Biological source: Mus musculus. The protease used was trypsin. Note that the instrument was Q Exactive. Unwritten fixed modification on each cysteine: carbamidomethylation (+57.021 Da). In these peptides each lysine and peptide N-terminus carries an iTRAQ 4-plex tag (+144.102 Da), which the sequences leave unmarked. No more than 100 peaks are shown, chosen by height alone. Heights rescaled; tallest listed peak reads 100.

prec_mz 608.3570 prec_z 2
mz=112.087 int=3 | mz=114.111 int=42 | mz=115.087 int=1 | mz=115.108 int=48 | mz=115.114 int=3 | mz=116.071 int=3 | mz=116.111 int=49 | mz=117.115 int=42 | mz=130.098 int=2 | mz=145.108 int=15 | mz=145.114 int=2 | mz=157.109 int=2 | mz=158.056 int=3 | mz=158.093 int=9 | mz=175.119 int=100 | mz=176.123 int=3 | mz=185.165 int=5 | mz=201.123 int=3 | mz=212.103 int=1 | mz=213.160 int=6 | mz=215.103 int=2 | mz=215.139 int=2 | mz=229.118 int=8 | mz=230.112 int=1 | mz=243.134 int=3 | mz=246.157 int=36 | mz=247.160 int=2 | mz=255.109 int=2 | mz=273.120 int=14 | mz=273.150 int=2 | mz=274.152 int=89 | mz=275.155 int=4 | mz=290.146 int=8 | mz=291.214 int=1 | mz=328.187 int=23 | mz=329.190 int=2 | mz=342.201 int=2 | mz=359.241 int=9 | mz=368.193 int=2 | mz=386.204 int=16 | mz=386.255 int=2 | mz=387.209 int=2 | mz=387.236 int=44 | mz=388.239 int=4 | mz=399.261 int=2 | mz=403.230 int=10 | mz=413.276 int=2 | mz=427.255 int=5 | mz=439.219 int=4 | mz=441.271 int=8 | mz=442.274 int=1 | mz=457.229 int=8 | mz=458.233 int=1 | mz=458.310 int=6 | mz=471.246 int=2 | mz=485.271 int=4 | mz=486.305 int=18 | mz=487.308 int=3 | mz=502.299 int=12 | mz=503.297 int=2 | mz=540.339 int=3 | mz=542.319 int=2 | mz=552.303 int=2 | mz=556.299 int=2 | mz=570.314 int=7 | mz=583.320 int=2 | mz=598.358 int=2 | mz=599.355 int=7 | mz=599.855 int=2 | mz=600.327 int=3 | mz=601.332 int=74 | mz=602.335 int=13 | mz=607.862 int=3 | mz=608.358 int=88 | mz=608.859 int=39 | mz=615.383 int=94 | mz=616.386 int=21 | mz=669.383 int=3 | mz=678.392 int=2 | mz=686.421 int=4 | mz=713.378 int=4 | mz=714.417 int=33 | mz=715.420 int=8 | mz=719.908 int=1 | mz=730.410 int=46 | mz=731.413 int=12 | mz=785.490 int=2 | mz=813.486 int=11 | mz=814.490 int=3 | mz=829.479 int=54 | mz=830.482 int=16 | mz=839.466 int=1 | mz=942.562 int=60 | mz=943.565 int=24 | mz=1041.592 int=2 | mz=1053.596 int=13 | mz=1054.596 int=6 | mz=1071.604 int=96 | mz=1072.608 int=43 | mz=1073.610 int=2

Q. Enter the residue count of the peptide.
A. Peptide length = 9 residues.

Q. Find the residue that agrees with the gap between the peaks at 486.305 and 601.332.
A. The gap comes to 115.027. The residue that fits is aspartate (D), residue mass 115.027.

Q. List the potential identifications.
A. EIVDLVLDR, 99%

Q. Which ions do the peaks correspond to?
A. 112.087 Imm-R-NH3, 114.111 reporter ion, 115.108 reporter ion, 115.114 reporter ion, 116.111 reporter ion, 117.115 reporter ion, 145.108 cleaved tag, 157.109 y1-H2O, 158.093 y1-NH3, 175.119 y1, 176.123 y1 iso1, 185.165 int. IV-CO, 201.123 int. DL-CO, 213.160 int. IV, 215.103 int. VD, 229.118 int. DL, 246.157 a1, 247.160 a1 iso1, 273.120 y2-NH3, 274.152 b1, 275.155 b1 iso1, 290.146 y2, 328.187 int. IVD, 329.190 int. IVD iso1, 359.241 a2, 386.204 y3-NH3, 387.209 y3-NH3 iso1, 387.236 b2, 388.239 b2 iso1, 403.230 y3, 427.255 int. VDLV, 441.271 int. IVDL, 442.274 int. IVDL iso1, 458.310 a3, 485.271 y4-NH3, 486.305 b3, 487.308 b3 iso1, 502.299 y4, 583.320 b4-H2O, 598.358 y5-NH3, 599.355 precursor-H2O²⁺, 599.855 precursor-H2O²⁺ iso1, 601.332 b4, 602.335 b4 iso1, 608.358 precursor²⁺, 608.859 precursor²⁺ iso1, 615.383 y5, 616.386 y5 iso1, 686.421 a5, 713.378 y6-NH3, 714.417 b5, 715.420 b5 iso1, 730.410 y6, 731.413 y6 iso1, 785.490 a6, 813.486 b6, 814.490 b6 iso1, 829.479 y7, 830.482 y7 iso1, 942.562 y8, 943.565 y8 iso1, 1041.592 b8